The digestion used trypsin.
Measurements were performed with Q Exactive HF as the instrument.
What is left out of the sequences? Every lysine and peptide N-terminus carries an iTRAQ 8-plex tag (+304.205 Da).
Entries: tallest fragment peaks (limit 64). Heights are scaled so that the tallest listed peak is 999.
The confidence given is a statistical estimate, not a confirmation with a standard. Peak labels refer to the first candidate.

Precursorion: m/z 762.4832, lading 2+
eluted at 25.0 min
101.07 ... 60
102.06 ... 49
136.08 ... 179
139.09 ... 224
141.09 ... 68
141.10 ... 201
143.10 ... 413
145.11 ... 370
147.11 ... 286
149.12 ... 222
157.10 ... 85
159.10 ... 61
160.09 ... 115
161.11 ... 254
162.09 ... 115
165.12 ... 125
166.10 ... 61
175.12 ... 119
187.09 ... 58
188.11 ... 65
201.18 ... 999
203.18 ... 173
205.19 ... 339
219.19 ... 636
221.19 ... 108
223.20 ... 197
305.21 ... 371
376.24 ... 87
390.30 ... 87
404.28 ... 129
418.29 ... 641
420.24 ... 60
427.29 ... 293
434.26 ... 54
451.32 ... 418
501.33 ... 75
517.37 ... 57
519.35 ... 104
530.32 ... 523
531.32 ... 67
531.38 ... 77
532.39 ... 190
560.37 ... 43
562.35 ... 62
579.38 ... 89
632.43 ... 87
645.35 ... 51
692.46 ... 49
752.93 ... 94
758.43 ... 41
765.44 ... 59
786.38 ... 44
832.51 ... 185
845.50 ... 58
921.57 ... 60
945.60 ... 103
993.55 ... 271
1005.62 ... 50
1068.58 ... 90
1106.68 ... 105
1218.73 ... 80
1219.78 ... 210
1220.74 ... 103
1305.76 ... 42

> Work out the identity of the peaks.
451.32 y1; 579.38 y2; 692.46 y3; 1005.62 y6; 1106.68 y7; 418.29 b1; 519.35 b2; 632.43 b3; 832.51 b5; 945.60 b6; 562.35 y2-NH3; 501.33 b2-H2O; 390.30 a1; 101.07 imm. Q; 102.06 imm. E; 305.21 cleaved tag

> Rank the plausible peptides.
LTLEAIQK
Confidence in the match: high

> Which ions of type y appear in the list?
y1, y2, y3, y6 and y7.

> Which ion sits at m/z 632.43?
It is b3 at m/z 632.43: the first 3 residues (LTL), charge 1+.

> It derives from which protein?
Serine/threonine-protein kinase BRSK2-like (A0A3Q1GNM2), residues 257 to 264.

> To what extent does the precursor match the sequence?
The deviation from the calculated m/z of 762.4845 is -1.7 ppm.